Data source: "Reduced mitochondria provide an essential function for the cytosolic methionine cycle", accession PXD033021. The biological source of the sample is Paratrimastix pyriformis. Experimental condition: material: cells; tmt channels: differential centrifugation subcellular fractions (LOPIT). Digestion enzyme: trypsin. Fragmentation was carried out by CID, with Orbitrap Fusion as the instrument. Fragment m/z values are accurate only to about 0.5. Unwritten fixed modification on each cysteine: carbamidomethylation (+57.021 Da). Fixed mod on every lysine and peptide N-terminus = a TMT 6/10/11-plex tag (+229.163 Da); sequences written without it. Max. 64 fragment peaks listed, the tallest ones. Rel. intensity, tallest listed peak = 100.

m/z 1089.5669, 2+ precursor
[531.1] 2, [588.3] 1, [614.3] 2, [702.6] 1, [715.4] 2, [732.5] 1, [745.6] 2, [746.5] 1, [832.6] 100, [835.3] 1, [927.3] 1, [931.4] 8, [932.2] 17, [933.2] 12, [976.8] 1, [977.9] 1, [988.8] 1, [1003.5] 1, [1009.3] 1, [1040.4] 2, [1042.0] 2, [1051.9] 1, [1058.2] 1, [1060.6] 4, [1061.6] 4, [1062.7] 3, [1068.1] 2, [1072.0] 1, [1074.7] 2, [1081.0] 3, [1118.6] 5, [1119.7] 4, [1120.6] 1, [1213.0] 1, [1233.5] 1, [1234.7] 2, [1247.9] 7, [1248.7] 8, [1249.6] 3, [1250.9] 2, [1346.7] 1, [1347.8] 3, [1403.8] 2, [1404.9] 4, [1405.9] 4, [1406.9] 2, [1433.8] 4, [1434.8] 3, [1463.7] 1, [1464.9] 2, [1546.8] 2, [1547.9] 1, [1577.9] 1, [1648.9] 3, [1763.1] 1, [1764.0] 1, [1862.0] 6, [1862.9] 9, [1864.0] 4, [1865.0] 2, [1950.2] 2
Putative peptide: SLTTLSLDCNEIGEIGAR (almost certain, 99%)
Precursor mass error: -0.4 ppm; Backbone bonds with an ion: 6 of 17; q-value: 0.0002; Protein match: Uncharacterized protein (PAPYR_4395, A0ABQ8UMX7)
Peak identities: 715.4 (y7); 832.6 (b6); 931.4 (y17++); 1060.6 (b8); 1118.6 (y10); 1119.7 (y10 isotope); 1433.8 (y13); 1434.8 (y13 isotope); 1546.8 (y14); 1547.9 (y14 isotope); 1862.0 (y17)